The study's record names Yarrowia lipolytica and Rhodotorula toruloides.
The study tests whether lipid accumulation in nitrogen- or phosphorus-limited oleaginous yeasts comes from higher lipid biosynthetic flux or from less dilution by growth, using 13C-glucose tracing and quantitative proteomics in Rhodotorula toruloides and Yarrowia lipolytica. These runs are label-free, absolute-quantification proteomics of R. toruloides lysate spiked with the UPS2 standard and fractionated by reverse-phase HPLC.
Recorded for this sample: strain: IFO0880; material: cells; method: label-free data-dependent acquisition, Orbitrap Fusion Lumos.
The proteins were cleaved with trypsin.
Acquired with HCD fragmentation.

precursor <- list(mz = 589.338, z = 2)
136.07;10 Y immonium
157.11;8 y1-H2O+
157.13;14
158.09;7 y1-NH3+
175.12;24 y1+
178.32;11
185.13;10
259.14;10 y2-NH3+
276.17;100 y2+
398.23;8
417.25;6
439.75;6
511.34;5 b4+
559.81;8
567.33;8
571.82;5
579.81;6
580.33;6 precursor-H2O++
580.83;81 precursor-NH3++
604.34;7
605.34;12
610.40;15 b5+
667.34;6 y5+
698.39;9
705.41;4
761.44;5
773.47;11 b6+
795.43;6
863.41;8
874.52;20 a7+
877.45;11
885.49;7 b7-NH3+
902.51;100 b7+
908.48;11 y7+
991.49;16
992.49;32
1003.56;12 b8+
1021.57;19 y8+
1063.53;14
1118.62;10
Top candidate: RLLQVYETR (very strong, 99%)
Molecular formula: C52H88N16O15; Share of listed intensity explained: 68%; Bonds covered: 7 of 8; Residues whose order the peaks leave open: L3-Q4